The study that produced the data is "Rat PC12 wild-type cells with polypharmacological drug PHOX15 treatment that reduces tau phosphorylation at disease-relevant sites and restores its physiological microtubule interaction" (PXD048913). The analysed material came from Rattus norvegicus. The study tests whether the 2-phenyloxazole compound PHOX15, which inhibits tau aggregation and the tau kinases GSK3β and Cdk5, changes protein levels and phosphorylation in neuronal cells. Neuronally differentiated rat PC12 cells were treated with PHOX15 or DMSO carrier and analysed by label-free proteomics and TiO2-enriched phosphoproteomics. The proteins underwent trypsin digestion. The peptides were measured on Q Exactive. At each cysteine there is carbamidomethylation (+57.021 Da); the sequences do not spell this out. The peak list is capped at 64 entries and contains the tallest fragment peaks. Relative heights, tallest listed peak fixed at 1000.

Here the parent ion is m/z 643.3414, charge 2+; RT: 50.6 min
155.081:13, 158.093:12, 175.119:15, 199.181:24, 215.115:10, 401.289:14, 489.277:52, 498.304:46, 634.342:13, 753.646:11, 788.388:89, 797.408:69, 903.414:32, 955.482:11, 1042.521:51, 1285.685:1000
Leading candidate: LLRDPSDASVGR (strong, 90%)
Calculated monoisotopic mass: 1284.6786 Da
Backbone bonds with an ion: 5 of 11
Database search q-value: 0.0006
Protein match: Secretogranin-1 (Chgb, O35314)
Position in protein: 85-96
Taxon: Rattus norvegicus
Peak assignments: 1285.685 is precursor, 788.388 is y8, 797.408 is b7, 489.277 is y5, 498.304 is b4, 903.414 is y9, 199.181 is a2, 175.119 is y1, 634.342 is precursor-H2O++, 158.093 is y1-NH3, 955.482 is b9, 215.115 is y2-NH3